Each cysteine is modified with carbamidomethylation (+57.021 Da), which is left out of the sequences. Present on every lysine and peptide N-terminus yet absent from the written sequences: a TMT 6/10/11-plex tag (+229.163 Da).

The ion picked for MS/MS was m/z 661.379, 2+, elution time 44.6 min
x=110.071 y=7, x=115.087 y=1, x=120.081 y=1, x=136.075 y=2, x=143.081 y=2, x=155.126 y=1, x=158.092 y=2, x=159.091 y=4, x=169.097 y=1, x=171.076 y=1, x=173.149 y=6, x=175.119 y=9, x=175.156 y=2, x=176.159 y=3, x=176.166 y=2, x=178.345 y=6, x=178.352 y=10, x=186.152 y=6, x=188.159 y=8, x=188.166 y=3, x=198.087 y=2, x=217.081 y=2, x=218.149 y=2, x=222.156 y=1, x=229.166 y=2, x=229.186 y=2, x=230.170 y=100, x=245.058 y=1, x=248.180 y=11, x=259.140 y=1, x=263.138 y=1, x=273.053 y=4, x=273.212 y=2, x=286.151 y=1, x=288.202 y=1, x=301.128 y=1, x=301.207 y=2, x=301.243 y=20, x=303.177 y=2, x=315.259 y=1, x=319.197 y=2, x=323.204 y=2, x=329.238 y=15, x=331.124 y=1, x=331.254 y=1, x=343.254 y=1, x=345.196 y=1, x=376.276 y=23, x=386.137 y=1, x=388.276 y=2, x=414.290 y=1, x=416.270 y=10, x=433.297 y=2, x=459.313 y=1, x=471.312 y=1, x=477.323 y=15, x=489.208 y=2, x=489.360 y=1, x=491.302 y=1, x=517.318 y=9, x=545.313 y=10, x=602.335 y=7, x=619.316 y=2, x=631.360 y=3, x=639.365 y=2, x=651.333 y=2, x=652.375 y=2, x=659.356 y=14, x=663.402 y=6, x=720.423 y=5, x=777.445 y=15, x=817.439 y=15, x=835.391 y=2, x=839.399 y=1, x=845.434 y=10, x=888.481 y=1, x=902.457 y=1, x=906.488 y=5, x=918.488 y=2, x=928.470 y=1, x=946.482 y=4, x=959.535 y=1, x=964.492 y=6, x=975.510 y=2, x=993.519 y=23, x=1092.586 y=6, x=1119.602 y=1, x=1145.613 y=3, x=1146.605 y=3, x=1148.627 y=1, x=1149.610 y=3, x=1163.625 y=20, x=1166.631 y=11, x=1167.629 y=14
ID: VSEGGWTK
Confidence in the match: 0.99
Runners-up: none in contention
Modified residues: only the fixed ones; Molecular formula: C54[13C]8H98N12[15N]2O17; Calculated monoisotopic mass: 1320.7443 Da; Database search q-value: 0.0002; Measured neutral mass: 1320.743 Da
Ions assigned: 159.091 = immonium W; 230.170 = tag ion; 301.128 = int GGW; 301.243 = a1; 329.238 = b1; 331.124 = int SEGG; 376.276 = y1; 388.276 = a2; 416.270 = b2; 459.313 = y2-H2O; 477.323 = y2; 517.318 = a3; 545.313 = b3; 602.335 = b4; 631.360 = a5; 652.375 = prec-H2O++; 659.356 = b5; 663.402 = y3; 720.423 = y4; 777.445 = y5; 817.439 = a6; 845.434 = b6; 888.481 = y6-H2O; 906.488 = y6; 918.488 = a7; 928.470 = b7-H2O; 946.482 = b7; 975.510 = y7-H2O; 993.519 = y7

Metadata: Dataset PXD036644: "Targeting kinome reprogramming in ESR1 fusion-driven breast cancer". Species listed for the study: Homo sapiens and Mus musculus. The proteins underwent trypsin digestion. The instrument in this experiment was LTQ Orbitrap; ions were fragmented by HCD.